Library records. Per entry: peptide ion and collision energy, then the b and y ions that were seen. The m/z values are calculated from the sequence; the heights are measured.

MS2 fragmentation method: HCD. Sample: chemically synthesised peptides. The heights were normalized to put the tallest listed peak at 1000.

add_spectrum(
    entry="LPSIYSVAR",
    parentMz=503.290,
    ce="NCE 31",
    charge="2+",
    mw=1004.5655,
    mz_values=np.array([175.119, 211.144, 246.156, 298.176, 345.224, 354.706, 411.260, 432.257, 446.748, 595.320, 708.404, 795.436, 892.489]),
    intensity_values=np.array([60, 130, 20, 160, 30, 10, 20, 230, 790, 720, 370, 1000, 300]),
    label=["y1", "b2", "y2", "b3", "y3", "y6^2+", "b4", "y4", "y8^2+", "y5", "y6", "y7", "y8"]
)

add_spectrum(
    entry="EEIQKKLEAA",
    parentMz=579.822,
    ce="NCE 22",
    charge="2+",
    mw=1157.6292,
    mz_values=np.array([161.092, 259.092, 372.177, 450.779, 499.779, 515.301, 531.314, 535.298, 659.409, 787.467, 869.509, 900.551, 998.552]),
    intensity_values=np.array([210, 550, 150, 1000, 790, 430, 270, 880, 250, 610, 110, 290, 210]),
    label=["y2", "b2", "b3", "y8^2+", "b8^2+", "y9^2+", "y5", "b9^2+", "y6", "y7", "b7", "y8", "b8"]
)

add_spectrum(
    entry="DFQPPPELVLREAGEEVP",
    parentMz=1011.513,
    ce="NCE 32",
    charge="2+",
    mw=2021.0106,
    mz_values=np.array([116.071, 215.139, 263.103, 391.161, 488.214, 585.267, 646.854, 711.375, 719.383, 767.909, 816.436, 886.427, 904.447, 953.981, 999.511, 1098.579, 1211.663, 1437.758, 1534.811, 1631.864]),
    intensity_values=np.array([711, 244, 689, 489, 178, 22, 111, 178, 44, 711, 1000, 67, 44, 44, 89, 67, 67, 156, 111, 44]),
    label=["y1", "y2", "b2", "b3", "b4", "b5", "b11^2+", "b12^2+", "y13^2+", "y14^2+", "y15^2+", "y8", "b16^2+", "b17^2+", "y9", "y10", "y11", "y13", "y14", "y15"]
)

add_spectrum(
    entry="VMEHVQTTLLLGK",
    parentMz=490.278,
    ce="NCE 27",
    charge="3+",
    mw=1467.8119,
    mz_values=np.array([147.113, 204.134, 231.116, 317.218, 413.200, 430.302, 497.218, 543.386, 555.338, 596.286, 619.859, 644.434, 685.379, 724.345, 745.482, 825.392, 873.540, 926.440, 972.609]),
    intensity_values=np.array([50, 150, 70, 120, 10, 130, 70, 130, 220, 40, 330, 70, 1000, 30, 130, 20, 110, 10, 80]),
    label=["y1", "y2", "b2", "y3", "b7^2+", "y4", "b4", "y5", "y10^2+", "b5", "y11^2+", "y6", "y12^2+", "b6", "y7", "b7", "y8", "b8", "y9"]
)